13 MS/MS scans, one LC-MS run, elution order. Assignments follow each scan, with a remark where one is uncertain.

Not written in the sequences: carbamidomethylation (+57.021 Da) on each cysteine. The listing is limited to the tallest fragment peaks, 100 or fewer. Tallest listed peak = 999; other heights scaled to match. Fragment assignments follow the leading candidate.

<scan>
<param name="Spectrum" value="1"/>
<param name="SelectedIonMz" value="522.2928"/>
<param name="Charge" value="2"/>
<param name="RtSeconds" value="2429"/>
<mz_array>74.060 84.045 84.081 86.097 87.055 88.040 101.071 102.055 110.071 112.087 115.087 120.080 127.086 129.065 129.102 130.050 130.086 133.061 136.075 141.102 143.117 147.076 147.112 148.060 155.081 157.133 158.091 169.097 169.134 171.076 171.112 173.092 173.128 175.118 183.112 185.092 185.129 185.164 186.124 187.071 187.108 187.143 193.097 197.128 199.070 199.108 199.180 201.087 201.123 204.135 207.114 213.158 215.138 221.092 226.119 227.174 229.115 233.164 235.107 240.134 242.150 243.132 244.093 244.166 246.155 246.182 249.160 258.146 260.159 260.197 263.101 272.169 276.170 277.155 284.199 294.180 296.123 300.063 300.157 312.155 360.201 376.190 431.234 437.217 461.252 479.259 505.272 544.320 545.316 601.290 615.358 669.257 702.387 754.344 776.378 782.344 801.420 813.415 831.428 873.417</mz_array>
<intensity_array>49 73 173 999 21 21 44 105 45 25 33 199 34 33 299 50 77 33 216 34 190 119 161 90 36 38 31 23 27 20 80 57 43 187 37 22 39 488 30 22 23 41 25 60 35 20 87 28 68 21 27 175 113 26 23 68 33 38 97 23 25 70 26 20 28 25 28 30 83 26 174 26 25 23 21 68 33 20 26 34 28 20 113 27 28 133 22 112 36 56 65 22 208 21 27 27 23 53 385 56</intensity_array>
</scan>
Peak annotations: 84.045: imm. E-H2O, 86.097: imm. L/I, 87.055: imm. N, 102.055: imm. E, 112.087: imm. R-NH3, 158.091: y1-NH3, 175.118: y1, 185.164: a2, 213.158: b2, 246.155: y2, 360.201: y3, 431.234: y4, 544.320: y5, 615.358: y6, 702.387: y7, 813.415: y8-H2O, 831.428: y8
Suggested sequence: VLESAIANAR
Assignment confidence: 0.90
Mass error: -5.8 ppm | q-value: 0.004

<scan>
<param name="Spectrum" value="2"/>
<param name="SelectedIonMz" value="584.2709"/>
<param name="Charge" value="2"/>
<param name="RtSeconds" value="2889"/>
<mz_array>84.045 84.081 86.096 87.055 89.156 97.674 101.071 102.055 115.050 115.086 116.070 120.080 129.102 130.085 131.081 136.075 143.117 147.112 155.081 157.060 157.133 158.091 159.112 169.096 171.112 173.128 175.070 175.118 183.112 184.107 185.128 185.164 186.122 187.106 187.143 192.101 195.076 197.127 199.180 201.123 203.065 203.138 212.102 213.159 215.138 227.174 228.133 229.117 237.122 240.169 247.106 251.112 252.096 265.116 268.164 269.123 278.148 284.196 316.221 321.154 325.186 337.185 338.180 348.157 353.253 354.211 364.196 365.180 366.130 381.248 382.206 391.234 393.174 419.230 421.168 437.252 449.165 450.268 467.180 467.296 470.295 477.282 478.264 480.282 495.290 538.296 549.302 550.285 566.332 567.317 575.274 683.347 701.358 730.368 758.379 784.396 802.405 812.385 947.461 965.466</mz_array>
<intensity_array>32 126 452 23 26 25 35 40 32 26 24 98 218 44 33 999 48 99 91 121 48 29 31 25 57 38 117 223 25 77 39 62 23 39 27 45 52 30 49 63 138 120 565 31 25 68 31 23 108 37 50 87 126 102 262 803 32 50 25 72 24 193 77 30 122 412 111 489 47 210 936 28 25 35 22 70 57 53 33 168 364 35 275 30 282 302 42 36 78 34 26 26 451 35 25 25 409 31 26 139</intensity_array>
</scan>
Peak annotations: 136.075: imm. Y, 158.091: y1-NH3, 175.070: a2, 175.118: y1, 203.065: b2, 321.154: y2-NH3, 338.180: y2, 366.130: b3, 437.252: y3, 449.165: b4-H2O, 467.180: b4, 538.296: y4, 683.347: y5-H2O, 701.358: y5, 784.396: y6-H2O, 802.405: y6, 947.461: y7-H2O, 965.466: y7
Suggested sequence: SDYTYTVYR
Assignment confidence: 0.99
Mass error: +2.4 ppm | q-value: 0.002

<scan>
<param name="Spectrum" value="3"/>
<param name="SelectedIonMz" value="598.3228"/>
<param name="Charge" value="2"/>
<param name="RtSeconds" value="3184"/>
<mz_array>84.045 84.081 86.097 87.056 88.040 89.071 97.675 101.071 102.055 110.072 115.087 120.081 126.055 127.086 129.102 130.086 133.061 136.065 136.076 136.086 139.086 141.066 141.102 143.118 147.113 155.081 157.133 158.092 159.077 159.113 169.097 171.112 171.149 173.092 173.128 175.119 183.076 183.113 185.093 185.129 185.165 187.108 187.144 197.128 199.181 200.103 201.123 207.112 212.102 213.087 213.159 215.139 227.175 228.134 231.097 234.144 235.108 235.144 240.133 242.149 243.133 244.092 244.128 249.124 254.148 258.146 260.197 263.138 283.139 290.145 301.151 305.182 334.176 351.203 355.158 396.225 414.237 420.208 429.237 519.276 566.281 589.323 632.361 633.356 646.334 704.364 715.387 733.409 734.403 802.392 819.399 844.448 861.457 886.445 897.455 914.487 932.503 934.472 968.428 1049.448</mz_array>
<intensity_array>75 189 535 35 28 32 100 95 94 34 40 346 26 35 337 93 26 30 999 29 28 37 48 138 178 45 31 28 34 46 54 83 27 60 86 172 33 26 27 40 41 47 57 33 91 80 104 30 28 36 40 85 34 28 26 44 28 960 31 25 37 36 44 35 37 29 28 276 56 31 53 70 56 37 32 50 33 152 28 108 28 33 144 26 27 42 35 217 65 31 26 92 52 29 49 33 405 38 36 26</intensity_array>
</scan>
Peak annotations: 84.045: imm. Q-NH3, 84.081: imm. K-NH3, 86.097: imm. L/I, 88.040: imm. D, 101.071: imm. Q, 129.102: y1-H2O, 130.086: y1-NH3, 136.076: imm. Y, 141.066: internal AS-H2O, 143.118: internal VA-CO, 147.113: y1, 159.077: internal AS, 171.112: internal VA, 185.165: internal IV-CO, 187.144: internal TI-CO, 197.128: internal TI-H2O, 200.103: internal AQ, 213.159: internal IV, 215.139: internal TI, 234.144: y2, 235.144: a2, 263.138: b2, 283.139: internal AQT-H2O, 301.151: internal AQT, 305.182: y3, 334.176: b3, 414.237: internal AQTI, 420.208: y4, 429.237: internal TIVD, 519.276: y5, 632.361: y6, 733.409: y7, 914.487: y9-H2O, 932.503: y9
Suggested sequence: YVAQTIVDASK at M+1
Assignment confidence: 0.99
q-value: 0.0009

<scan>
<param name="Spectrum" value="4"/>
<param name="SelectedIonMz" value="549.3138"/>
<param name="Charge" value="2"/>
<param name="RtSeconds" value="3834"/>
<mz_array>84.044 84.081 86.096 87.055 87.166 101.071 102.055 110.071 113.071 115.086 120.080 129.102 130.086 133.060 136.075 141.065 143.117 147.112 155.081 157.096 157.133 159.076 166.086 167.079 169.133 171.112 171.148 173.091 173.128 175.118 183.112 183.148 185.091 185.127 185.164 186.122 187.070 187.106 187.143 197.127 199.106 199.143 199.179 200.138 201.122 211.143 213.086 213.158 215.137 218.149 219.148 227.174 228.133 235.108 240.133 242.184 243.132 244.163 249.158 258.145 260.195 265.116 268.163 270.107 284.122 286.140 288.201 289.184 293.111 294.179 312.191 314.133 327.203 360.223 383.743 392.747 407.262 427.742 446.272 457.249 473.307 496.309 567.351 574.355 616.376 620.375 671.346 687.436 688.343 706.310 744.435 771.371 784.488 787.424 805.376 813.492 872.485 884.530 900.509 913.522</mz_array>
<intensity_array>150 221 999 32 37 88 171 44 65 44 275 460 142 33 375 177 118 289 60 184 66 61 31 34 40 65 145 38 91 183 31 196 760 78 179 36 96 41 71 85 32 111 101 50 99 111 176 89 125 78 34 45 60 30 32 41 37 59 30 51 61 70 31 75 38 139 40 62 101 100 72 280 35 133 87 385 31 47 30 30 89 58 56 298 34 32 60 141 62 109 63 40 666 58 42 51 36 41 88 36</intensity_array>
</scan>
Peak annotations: 84.044: imm. E-H2O, 84.081: imm. K-NH3, 86.096: imm. L/I, 102.055: imm. E, 129.102: y1-H2O, 130.086: y1-NH3, 147.112: y1, 157.096: a2, 157.133: internal IA-CO, 159.076: internal GE-CO, 167.079: b2-H2O, 183.148: internal PL-CO, 185.091: b2, 185.127: internal IA, 187.070: internal GE, 187.143: internal LT-CO, 197.127: internal LT-H2O, 200.138: y2-H2O, 201.122: y2-NH3, 211.143: internal PL, 215.137: internal LT, 218.149: y2, 284.122: internal GEP, 286.140: a3, 289.184: y3, 294.179: internal PLT-H2O, 312.191: internal PLT, 314.133: b3, 327.203: internal IAAA, 360.223: y4, 383.743: y8-H2O^2, 392.747: y8^2, 473.307: y5, 496.309: internal PLTIA, 567.351: internal PLTIAA, 574.355: y6, 687.436: y7, 784.488: y8, 913.522: y9
Suggested sequence: (+26.02)-TGEPLTIAAAK
Assignment confidence: 0.80
Other candidates: other (prob. 0.20)

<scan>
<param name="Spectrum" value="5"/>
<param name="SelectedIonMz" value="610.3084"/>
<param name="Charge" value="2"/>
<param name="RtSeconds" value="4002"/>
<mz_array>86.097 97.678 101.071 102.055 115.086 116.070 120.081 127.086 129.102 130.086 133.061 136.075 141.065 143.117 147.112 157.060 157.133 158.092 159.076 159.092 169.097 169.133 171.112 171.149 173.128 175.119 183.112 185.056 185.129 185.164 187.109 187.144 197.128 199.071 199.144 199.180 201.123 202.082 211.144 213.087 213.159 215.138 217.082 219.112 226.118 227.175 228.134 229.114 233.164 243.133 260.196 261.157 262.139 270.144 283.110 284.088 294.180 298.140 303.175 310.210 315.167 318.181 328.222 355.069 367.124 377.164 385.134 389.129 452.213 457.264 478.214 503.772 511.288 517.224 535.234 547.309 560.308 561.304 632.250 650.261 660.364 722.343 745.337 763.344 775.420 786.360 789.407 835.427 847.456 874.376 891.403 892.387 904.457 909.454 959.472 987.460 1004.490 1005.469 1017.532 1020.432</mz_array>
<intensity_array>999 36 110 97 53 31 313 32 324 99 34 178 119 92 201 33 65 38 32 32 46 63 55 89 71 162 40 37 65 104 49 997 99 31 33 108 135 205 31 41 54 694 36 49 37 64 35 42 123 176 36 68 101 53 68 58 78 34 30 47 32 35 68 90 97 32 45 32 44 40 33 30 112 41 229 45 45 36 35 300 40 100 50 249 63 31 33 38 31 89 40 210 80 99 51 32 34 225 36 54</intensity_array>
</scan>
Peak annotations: 86.097: imm. L/I, 102.055: imm. E, 129.102: y1-H2O, 130.086: y1-NH3, 141.065: internal GT-H2O, 147.112: y1, 159.076: internal GT, 187.144: a2, 197.128: b2-H2O, 199.071: internal TD-H2O, 199.180: internal LI-CO, 215.138: b2, 217.082: internal TD, 227.175: internal LI, 243.133: internal IE, 262.139: y2, 310.210: b3-H2O, 328.222: b3, 377.164: y3, 389.129: internal DGTD, 457.264: b4, 478.214: y4, 517.224: y5-H2O, 535.234: y5, 632.250: y6-H2O, 650.261: y6, 745.337: y7-H2O, 763.344: y7, 874.376: y8-H2O, 892.387: y8, 987.460: y9-H2O, 1005.469: y9
Suggested sequence: TLIELDGTDN(+0.98)K
Assignment confidence: 0.99
Mass error: +3.5 ppm | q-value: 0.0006

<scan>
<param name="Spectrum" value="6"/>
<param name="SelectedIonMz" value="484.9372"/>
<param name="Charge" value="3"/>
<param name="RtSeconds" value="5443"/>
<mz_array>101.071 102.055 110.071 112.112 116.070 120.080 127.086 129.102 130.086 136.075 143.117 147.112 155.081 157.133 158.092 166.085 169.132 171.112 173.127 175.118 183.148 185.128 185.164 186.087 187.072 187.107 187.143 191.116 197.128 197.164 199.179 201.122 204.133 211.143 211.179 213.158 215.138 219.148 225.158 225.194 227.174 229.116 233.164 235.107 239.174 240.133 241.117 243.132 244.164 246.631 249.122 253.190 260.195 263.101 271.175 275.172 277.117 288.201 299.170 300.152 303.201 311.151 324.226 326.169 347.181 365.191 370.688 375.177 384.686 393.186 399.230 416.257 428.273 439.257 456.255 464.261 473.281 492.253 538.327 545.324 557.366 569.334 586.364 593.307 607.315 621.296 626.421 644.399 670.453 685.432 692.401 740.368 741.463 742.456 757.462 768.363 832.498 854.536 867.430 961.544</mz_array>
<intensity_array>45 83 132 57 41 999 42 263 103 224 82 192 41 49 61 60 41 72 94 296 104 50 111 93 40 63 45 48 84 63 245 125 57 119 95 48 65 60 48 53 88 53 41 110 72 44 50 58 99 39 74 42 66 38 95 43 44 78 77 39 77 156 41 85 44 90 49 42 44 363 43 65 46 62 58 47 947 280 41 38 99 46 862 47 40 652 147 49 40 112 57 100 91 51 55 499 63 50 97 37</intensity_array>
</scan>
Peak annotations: 101.071: imm. Q, 102.055: imm. E, 110.071: imm. H, 120.080: imm. F, 127.086: a2, 143.117: internal LG-CO, 155.081: b2, 158.092: y1-NH3, 171.112: internal LG, 175.118: y1, 185.164: internal VL-CO, 186.087: internal GQ, 201.122: internal VE-CO, 213.158: internal VL, 229.116: internal VE, 246.631: b5^2, 249.122: internal EF-CO, 271.175: y2-NH3, 277.117: internal EF, 288.201: y2, 299.170: internal LGQ, 311.151: b6^2, 365.191: a4, 375.177: b4-H2O, 384.686: b7^2, 393.186: b4, 399.230: y3-NH3, 416.257: y3, 456.255: y4-NH3, 464.261: a5, 473.281: y4, 492.253: b5, 569.334: y5-NH3, 586.364: y5, 621.296: b6, 685.432: y6, 740.368: a7, 768.363: b7, 832.498: y7, 867.430: b8, 961.544: y8
Suggested sequence: (+26.02)-AGTHVEFVLGQIR
Assignment confidence: 0.85
Other candidates: other (prob. 0.15)
Mass error: +0.9 ppm | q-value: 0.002

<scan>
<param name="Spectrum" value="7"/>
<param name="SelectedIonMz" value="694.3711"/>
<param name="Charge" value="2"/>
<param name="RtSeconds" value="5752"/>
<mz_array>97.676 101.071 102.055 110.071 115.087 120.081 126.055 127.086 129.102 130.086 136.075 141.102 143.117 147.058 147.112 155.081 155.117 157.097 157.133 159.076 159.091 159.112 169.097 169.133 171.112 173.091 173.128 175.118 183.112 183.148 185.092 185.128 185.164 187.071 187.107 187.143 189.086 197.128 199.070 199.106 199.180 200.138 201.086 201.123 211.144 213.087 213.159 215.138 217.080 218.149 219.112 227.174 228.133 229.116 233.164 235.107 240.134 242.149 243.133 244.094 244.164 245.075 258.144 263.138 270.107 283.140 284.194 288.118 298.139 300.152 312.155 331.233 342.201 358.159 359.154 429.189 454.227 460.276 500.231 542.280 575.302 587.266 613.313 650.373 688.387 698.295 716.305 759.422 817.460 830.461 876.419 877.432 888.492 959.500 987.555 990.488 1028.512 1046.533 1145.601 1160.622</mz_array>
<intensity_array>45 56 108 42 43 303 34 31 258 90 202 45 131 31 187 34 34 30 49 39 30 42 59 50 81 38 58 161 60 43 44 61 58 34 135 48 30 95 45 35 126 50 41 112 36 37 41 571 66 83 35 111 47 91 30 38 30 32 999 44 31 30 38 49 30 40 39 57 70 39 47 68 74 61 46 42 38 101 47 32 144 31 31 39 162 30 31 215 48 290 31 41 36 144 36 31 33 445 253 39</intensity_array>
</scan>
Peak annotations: -
Suggested sequence: no confident match

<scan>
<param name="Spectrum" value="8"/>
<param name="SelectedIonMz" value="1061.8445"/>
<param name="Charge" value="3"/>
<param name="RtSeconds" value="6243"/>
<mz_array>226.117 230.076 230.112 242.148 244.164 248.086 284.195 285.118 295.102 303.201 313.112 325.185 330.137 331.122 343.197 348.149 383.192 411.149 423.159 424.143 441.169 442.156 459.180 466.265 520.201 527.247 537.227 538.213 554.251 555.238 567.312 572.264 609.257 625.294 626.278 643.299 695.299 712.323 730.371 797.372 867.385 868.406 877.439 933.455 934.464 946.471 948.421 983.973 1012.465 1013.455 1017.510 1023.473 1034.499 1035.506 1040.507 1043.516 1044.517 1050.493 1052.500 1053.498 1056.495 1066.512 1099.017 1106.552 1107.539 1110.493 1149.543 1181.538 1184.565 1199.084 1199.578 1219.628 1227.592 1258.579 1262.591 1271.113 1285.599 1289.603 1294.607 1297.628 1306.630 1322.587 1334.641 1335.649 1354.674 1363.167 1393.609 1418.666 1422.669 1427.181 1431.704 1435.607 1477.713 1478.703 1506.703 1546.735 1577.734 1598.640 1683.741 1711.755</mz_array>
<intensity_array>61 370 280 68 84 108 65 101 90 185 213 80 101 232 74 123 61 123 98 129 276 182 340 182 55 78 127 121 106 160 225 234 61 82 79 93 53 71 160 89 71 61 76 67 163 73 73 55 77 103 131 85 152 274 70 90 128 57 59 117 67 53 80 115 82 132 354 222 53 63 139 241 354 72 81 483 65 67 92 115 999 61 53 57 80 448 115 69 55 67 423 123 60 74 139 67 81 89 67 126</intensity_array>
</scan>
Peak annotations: 230.076: b2, 230.112: internal TQ, 242.148: internal QI, 303.201: y3, 313.112: b3-H2O, 325.185: internal TQI-H2O, 331.122: b3, 343.197: internal TQI, 441.169: b4-H2O, 442.156: b4-NH3, 459.180: b4, 466.265: y4, 554.251: b5-H2O, 555.238: b5-NH3, 567.312: y5, 572.264: b5, 625.294: b6-H2O, 626.278: b6-NH3, 643.299: b6, 712.323: b7-H2O, 730.371: y6, 868.406: b9-H2O, 877.439: y7, 933.455: y16^2, 934.464: y8, 983.973: y17^2, 1017.510: y9-H2O, 1034.499: y18^2, 1035.506: y9, 1099.017: y19^2, 1106.552: y10, 1149.543: y20^2, 1199.084: y21^2, 1199.578: y21^2+i, 1219.628: y11, 1262.591: y23-NH3^2, 1271.113: y23^2, 1297.628: y24-H2O^2, 1306.630: y24^2, 1334.641: y12, 1335.649: y12+i, 1363.167: y25^2, 1418.666: y26-NH3^2, 1427.181: y26^2, 1431.704: y13, 1477.713: y27^2, 1546.735: y14
Suggested sequence: NN(+0.98)TQIASGVTETTYRDPDLATGFYTYGVK
Assignment confidence: 0.65
Other candidates: N(+0.98)NTQIASGVTETTYRDPDLATGFYTYGVK (prob. 0.35)

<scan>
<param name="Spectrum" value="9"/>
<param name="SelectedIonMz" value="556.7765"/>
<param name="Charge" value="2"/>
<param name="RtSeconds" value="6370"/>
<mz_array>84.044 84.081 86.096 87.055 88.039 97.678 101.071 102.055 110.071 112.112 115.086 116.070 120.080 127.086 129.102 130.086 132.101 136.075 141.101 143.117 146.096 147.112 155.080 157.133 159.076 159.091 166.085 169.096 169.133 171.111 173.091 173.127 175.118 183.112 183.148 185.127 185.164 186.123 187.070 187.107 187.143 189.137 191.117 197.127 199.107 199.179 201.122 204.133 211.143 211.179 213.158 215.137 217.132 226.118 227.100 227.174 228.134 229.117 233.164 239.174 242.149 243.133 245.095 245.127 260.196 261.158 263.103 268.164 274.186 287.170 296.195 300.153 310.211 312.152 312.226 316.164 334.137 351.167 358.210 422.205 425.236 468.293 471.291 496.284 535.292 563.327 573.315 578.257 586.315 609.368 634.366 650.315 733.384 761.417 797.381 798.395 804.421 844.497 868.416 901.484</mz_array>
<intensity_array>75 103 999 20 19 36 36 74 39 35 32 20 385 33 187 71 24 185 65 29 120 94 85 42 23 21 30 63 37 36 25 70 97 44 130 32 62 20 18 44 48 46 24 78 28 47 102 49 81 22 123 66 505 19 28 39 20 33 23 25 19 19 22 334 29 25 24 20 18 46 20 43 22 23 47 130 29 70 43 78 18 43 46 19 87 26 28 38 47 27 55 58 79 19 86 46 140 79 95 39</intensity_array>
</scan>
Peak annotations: 84.081: imm. K-NH3, 86.096: imm. L/I, 88.039: imm. D, 120.080: imm. F, 129.102: y1-H2O, 130.086: y1-NH3, 146.096: a1, 147.112: y1, 157.133: internal IA-CO, 185.127: internal IA, 186.123: y2-H2O, 187.107: y2-NH3, 201.122: internal DI-CO, 204.133: y2, 217.132: a2, 229.117: internal DI, 245.127: b2, 263.103: internal FD, 287.170: y3-CH4SO, 300.153: internal DIA, 316.164: b3, 334.137: y3-NH3, 351.167: y3, 422.205: y4, 471.291: y5-CH4SO, 535.292: y5, 578.257: b5, 586.315: y6-CH4SO, 650.315: y6, 733.384: y7-CH4SO, 797.381: y7, 804.421: y8-CH4SO, 868.416: y8
Suggested sequence: (+26.02)-FAAFDIAM(+15.99)GK
Assignment confidence: 0.85
Other candidates: other (prob. 0.15)
Mass error: +1.1 ppm | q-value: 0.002

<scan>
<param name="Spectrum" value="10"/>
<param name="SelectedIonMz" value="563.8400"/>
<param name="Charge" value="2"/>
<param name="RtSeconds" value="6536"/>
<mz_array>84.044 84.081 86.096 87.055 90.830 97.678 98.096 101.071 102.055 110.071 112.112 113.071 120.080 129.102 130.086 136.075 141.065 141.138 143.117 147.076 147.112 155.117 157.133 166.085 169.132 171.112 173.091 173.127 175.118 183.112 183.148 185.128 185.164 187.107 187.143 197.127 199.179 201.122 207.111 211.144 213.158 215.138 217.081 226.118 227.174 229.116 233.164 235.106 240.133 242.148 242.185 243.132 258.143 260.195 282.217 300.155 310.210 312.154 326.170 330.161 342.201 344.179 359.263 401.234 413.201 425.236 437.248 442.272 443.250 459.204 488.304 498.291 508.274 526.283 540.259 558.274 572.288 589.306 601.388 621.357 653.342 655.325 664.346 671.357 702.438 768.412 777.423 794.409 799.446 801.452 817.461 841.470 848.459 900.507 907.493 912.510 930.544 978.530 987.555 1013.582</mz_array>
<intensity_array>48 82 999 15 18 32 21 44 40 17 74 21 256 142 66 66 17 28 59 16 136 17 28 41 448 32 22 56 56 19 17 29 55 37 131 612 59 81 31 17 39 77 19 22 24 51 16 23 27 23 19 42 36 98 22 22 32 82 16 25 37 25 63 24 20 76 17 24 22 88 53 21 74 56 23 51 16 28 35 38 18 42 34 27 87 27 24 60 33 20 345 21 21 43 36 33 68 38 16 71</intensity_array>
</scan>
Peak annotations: 84.044: imm. E-H2O, 84.081: imm. K-NH3, 86.096: imm. L/I, 102.055: imm. E, 112.112: a1, 129.102: y1-H2O, 130.086: y1-NH3, 143.117: internal GI-CO, 147.112: y1, 169.132: a2, 171.112: internal GI, 185.164: internal VL-CO, 187.143: internal TL-CO, 197.127: b2, 201.122: internal ID-CO, 213.158: internal VL, 215.138: internal TL, 217.081: internal DT, 229.116: internal ID, 242.185: y2-H2O, 243.132: internal LE, 260.195: y2, 282.217: a3, 310.210: b3, 312.154: internal IDT-H2O, 326.170: internal TLE-H2O, 330.161: internal IDT, 342.201: internal LEV, 344.179: internal TLE, 359.263: y3, 425.236: b4, 443.250: internal IDTL, 459.204: internal DTLE, 488.304: y4, 498.291: a5, 508.274: b5-H2O, 526.283: b5, 601.388: y5, 621.357: b6-H2O, 702.438: y6, 768.412: b7, 799.446: y7-H2O, 817.461: y7, 930.544: y8
Suggested sequence: (+26.02)-LGIDTLEVLK
Assignment confidence: 0.85
Other candidates: other (prob. 0.15)
Mass error: +0.8 ppm | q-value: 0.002

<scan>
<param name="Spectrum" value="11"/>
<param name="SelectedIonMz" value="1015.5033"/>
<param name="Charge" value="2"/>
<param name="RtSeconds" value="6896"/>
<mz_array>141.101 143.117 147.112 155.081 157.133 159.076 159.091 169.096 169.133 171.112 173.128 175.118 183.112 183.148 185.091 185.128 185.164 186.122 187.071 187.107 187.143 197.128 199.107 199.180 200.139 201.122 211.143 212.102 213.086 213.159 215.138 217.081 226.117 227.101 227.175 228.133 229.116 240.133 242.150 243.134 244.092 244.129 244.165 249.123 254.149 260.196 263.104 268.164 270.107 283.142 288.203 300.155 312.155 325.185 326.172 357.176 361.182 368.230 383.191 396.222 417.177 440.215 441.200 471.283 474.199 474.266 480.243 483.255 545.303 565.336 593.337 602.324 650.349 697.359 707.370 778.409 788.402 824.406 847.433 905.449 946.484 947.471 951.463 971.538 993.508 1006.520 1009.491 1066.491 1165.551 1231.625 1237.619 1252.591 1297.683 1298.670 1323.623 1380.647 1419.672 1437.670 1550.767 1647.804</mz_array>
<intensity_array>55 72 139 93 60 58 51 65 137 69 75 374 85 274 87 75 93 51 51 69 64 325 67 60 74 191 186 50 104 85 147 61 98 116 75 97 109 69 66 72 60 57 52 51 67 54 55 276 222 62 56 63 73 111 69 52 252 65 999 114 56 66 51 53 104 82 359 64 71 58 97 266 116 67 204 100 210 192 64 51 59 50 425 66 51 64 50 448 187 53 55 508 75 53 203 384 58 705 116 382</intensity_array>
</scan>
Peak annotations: 143.117: internal LG-CO, 157.133: internal AI-CO, 159.076: internal AS, 159.091: imm. W, 169.096: internal SV-H2O, 169.133: a2, 171.112: internal LG, 175.118: y1, 183.148: internal PL-CO, 185.091: internal DP-CO, 185.128: internal AI, 187.071: internal AD, 187.107: internal SV, 197.128: b2, 211.143: internal PL, 213.086: internal DP, 228.133: internal LGG, 242.150: internal GAI, 244.092: internal GAD, 268.164: b3, 300.155: internal IGE, 325.185: internal PLGG, 326.172: internal DPL, 361.182: y3, 383.191: b4, 396.222: internal PLGGA, 474.266: y4, 480.243: b5, 483.255: internal PLGGAS, 545.303: y5, 602.324: y6, 650.349: b7, 707.370: b8, 778.409: b9, 788.402: y7, 824.406: y16^2, 847.433: b10-H2O, 951.463: y8, 1066.491: y9, 1165.551: y10, 1252.591: y11, 1323.623: y12, 1380.647: y13, 1419.672: y14-H2O, 1437.670: y14, 1550.767: y15, 1647.804: y16
Suggested sequence: (+26.02)-IGADPLGGASVDYWGAIGER
Assignment confidence: 0.85
Other candidates: other (prob. 0.15)
Mass error: +0.8 ppm | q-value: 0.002

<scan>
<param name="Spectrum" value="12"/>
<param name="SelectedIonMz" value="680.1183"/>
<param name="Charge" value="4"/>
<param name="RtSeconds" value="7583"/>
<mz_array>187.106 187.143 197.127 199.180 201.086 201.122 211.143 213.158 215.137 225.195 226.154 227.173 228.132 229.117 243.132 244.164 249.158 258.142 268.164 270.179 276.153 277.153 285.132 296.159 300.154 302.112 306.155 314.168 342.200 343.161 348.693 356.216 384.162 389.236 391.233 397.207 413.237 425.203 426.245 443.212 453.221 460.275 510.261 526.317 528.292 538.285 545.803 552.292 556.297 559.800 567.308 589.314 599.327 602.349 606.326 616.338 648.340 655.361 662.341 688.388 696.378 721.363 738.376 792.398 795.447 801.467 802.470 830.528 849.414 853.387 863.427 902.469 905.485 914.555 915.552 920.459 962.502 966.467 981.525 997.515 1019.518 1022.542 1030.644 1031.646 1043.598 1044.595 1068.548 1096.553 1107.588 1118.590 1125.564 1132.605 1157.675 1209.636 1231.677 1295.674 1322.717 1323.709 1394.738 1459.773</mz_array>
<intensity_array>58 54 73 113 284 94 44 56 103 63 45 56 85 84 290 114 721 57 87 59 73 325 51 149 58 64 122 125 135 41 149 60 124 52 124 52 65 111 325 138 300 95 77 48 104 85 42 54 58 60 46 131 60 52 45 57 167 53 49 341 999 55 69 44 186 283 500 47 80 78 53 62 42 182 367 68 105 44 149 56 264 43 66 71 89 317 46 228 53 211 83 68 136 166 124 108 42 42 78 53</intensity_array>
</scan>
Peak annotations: 226.154: y2-H2O, 228.132: internal GIG, 244.164: y2, 249.158: a2, 268.164: internal VPA, 270.179: internal IGV, 277.153: b2, 306.155: internal PAH, 342.200: internal ILD, 343.161: internal VDQ, 348.693: y6^2, 391.233: y3, 453.221: internal PAHF, 528.292: y4, 599.327: y5, 648.340: b12^2, 696.378: y6, 795.447: y7, 981.525: y8, 997.515: b8, 1068.548: b9, 1096.553: y9, 1125.564: b10, 1209.636: y10, 1295.674: b12, 1322.717: y11, 1323.709: y11+i, 1394.738: b13
Suggested sequence: YLVDQLHQAGIGVILDWVPAHFPK at M+1
Assignment confidence: 0.99
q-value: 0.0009

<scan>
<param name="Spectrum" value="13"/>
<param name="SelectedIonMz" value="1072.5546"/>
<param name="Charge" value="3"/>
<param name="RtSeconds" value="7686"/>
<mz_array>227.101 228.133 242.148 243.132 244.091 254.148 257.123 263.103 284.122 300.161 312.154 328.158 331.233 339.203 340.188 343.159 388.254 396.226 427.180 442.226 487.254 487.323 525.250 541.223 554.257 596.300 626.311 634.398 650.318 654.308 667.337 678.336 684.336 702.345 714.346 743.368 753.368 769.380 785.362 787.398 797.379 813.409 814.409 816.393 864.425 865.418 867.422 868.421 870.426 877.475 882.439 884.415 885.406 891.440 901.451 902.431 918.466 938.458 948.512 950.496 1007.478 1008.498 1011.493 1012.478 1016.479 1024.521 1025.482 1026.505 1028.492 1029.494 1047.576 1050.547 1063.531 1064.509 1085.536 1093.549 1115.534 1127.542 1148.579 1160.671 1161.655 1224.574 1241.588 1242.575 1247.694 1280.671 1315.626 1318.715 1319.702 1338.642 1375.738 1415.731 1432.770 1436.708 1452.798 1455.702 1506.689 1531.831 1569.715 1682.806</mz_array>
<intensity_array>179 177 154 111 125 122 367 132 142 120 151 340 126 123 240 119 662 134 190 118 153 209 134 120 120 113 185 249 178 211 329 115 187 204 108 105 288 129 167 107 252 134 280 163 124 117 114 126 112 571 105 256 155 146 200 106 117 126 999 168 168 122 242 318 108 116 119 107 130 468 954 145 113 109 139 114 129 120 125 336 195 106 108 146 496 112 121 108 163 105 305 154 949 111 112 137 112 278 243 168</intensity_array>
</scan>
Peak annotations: 227.101: internal PE, 228.133: internal GGL, 242.148: internal GIA, 243.132: internal EL, 244.091: internal NE, 257.123: b3, 312.154: internal PDV, 328.158: b4, 331.233: y3, 340.188: internal PEL, 343.159: internal DGGL, 388.254: y4, 427.180: internal PDVD, 487.254: internal PELF, 487.323: y5, 541.223: internal PDVDGG, 554.257: b6, 634.398: y6, 650.318: b7-NH3, 667.337: b7, 702.345: internal PELFSQ, 797.379: b8-NH3, 814.409: b8, 877.475: y8, 884.415: b9-NH3, 901.451: b9, 948.512: y9, 1011.493: b10-H2O, 1012.478: b10-NH3, 1024.521: y31^3, 1029.494: b10, 1047.576: y10, 1148.579: y24-NH3^2, 1160.671: y11, 1224.574: b12-NH3, 1241.588: b12, 1247.694: y12, 1318.715: y13, 1375.738: y14, 1415.731: y15-NH3, 1432.770: y15, 1531.831: y16, 1569.715: b16, 1682.806: b17
Suggested sequence: AANAPELFSQPDVDGGLVGGASLVANEFVGIAK at M+2
Assignment confidence: 0.99
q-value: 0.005

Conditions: Enzyme used for proteolysis: trypsin. Spectra were acquired by HCD fragmentation; the instrument was Q Exactive Plus.